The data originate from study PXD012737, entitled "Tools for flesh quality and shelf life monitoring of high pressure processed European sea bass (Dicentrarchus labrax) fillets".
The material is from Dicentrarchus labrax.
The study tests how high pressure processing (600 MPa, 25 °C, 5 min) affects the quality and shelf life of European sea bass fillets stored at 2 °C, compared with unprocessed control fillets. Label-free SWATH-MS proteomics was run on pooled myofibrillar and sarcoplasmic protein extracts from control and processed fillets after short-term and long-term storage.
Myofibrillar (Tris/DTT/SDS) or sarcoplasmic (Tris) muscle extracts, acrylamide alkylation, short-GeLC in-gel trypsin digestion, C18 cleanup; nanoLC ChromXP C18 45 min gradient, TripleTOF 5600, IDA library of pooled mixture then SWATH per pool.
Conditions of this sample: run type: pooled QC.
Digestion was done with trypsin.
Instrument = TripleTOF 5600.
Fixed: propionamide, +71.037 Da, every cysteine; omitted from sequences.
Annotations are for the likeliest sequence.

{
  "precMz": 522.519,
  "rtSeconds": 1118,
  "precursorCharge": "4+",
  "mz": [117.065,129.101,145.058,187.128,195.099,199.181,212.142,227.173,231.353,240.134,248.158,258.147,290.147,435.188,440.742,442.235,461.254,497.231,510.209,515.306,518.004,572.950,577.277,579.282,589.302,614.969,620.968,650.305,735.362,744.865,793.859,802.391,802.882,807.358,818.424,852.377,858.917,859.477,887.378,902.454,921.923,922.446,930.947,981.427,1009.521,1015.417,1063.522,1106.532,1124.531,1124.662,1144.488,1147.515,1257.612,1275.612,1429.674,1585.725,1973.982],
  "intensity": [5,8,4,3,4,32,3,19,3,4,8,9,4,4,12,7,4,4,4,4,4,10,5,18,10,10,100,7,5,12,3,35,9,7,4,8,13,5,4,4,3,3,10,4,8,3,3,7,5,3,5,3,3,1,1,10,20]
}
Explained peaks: internal GS-CO 117.07, y1-H2O 129.10, internal GS 145.06, a2 199.18, b2 227.17, y2 248.16, y4 442.24, y14^3+ 572.95, y5 589.30, y16^3+ 620.97, y12^2+ 744.87, y13-NH3^2+ 793.86, y13^2+ 802.39, y14^2+ 858.92, y15^2+ 902.45, y16-H2O^2+ 921.92, y16-NH3^2+ 922.45, y16^2+ 930.95, y10-NH3 1257.61, y13-H2O 1585.73, y17 1973.98
Rank 1: LLGSIDVDHTQYRFGHTK [highly likely]
Mods: none; Formula: C93H143N27O28; Monoisotopic mass: 2086.0596 Da; Share of listed intensity explained: 63%; Backbone bonds with an ion: 9 of 17; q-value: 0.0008; Order taken from the database: V7-R13, G15-H16, T17-K18